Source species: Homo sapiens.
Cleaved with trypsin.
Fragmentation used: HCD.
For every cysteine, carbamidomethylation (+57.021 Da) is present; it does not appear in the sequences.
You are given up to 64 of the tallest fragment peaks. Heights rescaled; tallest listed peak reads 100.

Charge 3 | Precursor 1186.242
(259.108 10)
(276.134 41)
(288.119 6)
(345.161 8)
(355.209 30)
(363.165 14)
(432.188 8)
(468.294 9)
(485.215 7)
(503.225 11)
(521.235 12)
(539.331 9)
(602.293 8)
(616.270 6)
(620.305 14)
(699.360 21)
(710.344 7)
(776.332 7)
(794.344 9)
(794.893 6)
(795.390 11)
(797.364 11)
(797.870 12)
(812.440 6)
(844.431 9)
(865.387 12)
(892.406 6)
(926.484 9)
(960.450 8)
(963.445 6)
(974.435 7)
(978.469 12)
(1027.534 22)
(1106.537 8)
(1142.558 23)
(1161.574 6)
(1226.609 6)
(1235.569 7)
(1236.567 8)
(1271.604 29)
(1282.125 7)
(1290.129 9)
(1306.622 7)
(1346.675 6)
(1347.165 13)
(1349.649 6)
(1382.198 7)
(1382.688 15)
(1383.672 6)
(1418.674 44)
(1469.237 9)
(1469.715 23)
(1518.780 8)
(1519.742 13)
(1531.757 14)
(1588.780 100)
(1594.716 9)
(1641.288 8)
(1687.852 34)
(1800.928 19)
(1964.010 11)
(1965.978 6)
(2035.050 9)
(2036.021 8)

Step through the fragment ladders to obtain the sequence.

The neutral mass is 3555.704 Da for the 3+ precursor at m/z 1186.242.

Reading from the C-terminal end, the y series starts at water plus a proton (19.018):
y ion 355.209: +336.191 = an unresolved gap
y ion 468.294: +113.085 = L/I
y ion 539.331: +71.037 = A
y ion 699.360: +160.029 = C(+57.02)
y ion 812.440: +113.080 = L/I
y ion 926.484: +114.044 = N
y ion 1027.534: +101.050 = T
y ion 1142.558: +115.024 = D
y ion 1271.604: +129.046 = E
y ion 1418.674: +147.070 = F
y ion 1531.757: +113.083 = L/I
y ion 1588.780: +57.023 = G
y ion 1687.852: +99.072 = V
y ion 1800.928: +113.076 = L/I
y ion 1964.010: +163.082 = Y
y ion 2035.050: +71.040 = A
From the last y ion to the intact peptide (MH+): 1521.66 = an unresolved gap

The b ladder begins at 1.007 (a proton) and is read from the N-terminus:
b ion 794.344: +793.337 = an unresolved gap
b ion 865.387: +71.043 = A
b ion 978.469: +113.082 = L/I
b ion 1106.537: +128.068 = Q
b ion 1235.569: +129.032 = E
b ion 1306.622: +71.053 = A

The complement of y 2035.050 lies 216.05 from b 1306.622: an unresolved gap

Putting the steps together: [gap 793.337]ALQEA[gap 216.05]AYLVGLFEDTNLCAL[gap 336.191]. This is not a full sequence. Each L may be isoleucine.

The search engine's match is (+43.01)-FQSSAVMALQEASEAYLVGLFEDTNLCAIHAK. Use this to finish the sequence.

793.337 = (+43.01)-FQSSAVM (calculated 793.343)
216.05 = SE (calculated 216.075)
336.191 = HAK (calculated 336.191)
Calculated mass 3555.701 Da; observed 3555.704 Da.

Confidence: confident
Identified fragments:
288.12  internal-EAS
345.16  internal-LCA
355.21  y3
468.29  y4
539.33  y5
699.36  y6
776.33  b7-H2O
794.34  b7
794.89  y14^2
795.39  y14^2+i
812.44  y7
844.43  y15^2
865.39  b8
926.48  y8
960.45  b9-H2O
978.47  b9
1027.53  y9
1106.54  b10
1142.56  y10
1161.57  y21^2
1235.57  b11
1236.57  b11+i
1271.60  y11
1290.13  y23^2
1306.62  b12
1346.68  y24^2
1382.20  y25^2
1418.67  y12
1531.76  y13
1588.78  y14
1687.85  y15
1800.93  y16
1964.01  y17
2035.05  y18